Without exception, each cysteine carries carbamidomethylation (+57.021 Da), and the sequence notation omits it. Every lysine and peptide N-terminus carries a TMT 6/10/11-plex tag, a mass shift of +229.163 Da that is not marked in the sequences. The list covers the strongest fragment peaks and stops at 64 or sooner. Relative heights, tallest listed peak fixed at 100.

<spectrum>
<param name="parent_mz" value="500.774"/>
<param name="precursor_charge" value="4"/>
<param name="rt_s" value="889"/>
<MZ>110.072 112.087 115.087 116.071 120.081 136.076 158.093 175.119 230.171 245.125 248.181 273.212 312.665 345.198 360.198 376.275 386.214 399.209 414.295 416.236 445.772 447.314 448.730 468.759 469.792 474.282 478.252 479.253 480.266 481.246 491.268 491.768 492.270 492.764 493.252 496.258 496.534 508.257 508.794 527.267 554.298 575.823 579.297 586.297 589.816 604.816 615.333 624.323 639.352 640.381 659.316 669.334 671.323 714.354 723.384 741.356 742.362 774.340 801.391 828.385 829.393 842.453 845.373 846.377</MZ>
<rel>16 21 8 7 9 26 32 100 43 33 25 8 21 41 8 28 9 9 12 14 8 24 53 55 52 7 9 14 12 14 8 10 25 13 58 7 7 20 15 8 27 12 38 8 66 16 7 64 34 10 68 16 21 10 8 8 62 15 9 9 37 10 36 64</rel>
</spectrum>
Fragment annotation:
175.12 → y1 +R
399.21 → y3 +SH
527.27 → y4 +Q
624.32 → y5 +P
312.67 → y5^2+
723.38 → y6 +V
445.77 → b4^2+
474.28 → b5^2+ +G
554.30 → b6^2+ +C
589.82 → b7^2+ +A
639.35 → b8^2+ +V
158.09 → y1-NH3
110.07 → Imm-H
112.09 → Imm-R-NH3
230.17 → whole tag
Best candidate: KSTDGCAVVPQSHR (firm, 99%)
Modifications: only the fixed ones; Theoretical neutral mass: 1999.0675 Da; Matched intensity: 30%; Cleavages seen: 9 of 13; Source protein: Similar to expressed sequence AW413625 (Predicted) (Fam111a, A6I0E1); Position in protein: 477-490; Species: Rattus norvegicus; Precursor neutral mass: 1999.067 Da; Residues whose order the peaks leave open: K1-D4, S12-H13

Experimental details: The sample was obtained from Rattus norvegicus. enzyme=trypsin. The fragmentation method was HCD, and the measurements were made on Q Exactive HF.